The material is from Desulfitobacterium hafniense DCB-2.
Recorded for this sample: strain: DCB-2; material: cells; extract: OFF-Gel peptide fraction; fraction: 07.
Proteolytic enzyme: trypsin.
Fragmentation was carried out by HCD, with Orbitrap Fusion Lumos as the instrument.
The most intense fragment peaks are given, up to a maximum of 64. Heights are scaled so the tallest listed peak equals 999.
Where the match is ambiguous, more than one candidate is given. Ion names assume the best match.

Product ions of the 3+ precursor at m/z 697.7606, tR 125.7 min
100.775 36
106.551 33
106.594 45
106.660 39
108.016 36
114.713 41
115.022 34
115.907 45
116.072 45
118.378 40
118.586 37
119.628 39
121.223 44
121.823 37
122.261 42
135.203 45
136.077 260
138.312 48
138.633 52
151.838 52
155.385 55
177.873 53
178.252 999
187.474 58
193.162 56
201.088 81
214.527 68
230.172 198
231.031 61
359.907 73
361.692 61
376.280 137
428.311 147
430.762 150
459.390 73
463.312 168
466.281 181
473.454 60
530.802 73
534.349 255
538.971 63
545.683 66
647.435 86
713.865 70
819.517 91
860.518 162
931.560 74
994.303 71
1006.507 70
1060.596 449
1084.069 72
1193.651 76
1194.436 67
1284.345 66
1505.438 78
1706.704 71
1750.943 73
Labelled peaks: 136.077 [immonium Y] | 230.172 [tag ion] | 376.280 [y1] | 428.311 [b2] | 463.312 [y2] | 534.349 [y3] | 647.435 [y4] | 819.517 [y6] | 860.518 [b6] | 931.560 [b7] | 1060.596 [b8]
Candidate: [TMT6plex]-VVPTAYAEIVATIASK[TMT6plex]
Match confidence: very strong, 99%
Modifications: a TMT 6/10/11-plex tag on the N-terminus and a TMT 6/10/11-plex tag on K16
Formula: C91[13C]8H165N19[15N]2O27
Calculated mass: 2090.2393 Da
Precursor error: +9.9 ppm
Intensity explained: 35%
Backbone bonds with an ion: 9 of 15
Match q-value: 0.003
Protein match: Acetaldehyde dehydrogenase (Dhaf_1244, B8G186)
Residues: 143-158
Taxon: Desulfitobacterium hafniense
Observed mass: 2090.260 Da
Residues whose order the peaks leave open: V1-V2, P3-Y6, I9-V10, A11-T12